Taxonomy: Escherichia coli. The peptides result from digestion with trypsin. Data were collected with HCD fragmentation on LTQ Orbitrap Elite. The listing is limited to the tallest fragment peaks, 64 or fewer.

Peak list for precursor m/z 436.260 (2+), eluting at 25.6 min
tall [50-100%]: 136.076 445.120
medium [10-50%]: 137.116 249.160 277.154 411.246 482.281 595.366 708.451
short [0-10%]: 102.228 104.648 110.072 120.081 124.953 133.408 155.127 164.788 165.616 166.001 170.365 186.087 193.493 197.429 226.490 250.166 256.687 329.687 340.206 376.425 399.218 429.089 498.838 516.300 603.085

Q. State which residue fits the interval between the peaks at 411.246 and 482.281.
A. Observed 71.035, residue mass 71.037, matched to alanine (A).

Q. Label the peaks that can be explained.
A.
155.127  y1
340.206  y3
411.246  y4
482.281  y5
595.366  y6
708.451  y7
277.154  b2
137.116  y1-H2O
249.160  a2
186.087  internal GQ
136.076  immonium Y

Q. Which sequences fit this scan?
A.
1. YLIAAGQK[Label:13C(6)15N(2)] (very strong, 99%)

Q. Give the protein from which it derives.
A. 6-phosphogluconolactonase (pgl, Q8X926), residues 288 to 295.

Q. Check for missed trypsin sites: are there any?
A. None present.